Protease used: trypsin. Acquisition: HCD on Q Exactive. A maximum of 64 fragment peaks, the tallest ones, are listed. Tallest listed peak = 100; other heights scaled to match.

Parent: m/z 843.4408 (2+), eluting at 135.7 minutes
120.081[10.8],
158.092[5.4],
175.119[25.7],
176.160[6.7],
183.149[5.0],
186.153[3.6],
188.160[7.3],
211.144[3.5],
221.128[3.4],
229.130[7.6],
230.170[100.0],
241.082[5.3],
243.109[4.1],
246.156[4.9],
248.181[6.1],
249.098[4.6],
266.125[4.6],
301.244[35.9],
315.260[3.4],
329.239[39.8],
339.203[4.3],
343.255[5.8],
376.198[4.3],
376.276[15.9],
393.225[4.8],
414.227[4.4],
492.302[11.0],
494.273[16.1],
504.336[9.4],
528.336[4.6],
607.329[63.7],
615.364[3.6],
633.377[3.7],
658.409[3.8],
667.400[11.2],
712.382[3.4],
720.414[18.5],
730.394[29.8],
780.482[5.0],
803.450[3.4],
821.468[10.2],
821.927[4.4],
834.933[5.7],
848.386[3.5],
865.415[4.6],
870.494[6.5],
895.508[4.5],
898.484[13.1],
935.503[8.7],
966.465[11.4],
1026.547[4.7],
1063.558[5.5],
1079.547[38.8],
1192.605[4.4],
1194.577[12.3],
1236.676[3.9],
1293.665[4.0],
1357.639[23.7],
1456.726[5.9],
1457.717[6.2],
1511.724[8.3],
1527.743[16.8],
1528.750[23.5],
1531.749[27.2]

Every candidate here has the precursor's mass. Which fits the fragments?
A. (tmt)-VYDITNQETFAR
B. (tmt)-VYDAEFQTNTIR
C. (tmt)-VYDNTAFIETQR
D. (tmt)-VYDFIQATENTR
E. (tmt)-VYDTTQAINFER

A

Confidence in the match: 99%
Assignments: 175.119 [y1], 246.156 [y2], 393.225 [y3], 494.273 [y4], 865.415 [y7], 966.465 [y8], 1079.547 [y9], 1194.577 [y10], 1357.639 [y11], 329.239 [b1], 492.302 [b2], 607.329 [b3], 720.414 [b4], 821.468 [b5], 935.503 [b6], 1063.558 [b7], 1192.605 [b8], 1293.665 [b9], 158.092 [y1-NH3], 229.130 [y2-NH3], 376.198 [y3-NH3], 848.386 [y7-NH3], 803.450 [b5-H2O], 301.244 [a1], 834.933 [precursor-NH3 2+], 243.109 [int. NQ], 120.081 [immonium F], 230.170 [whole tag]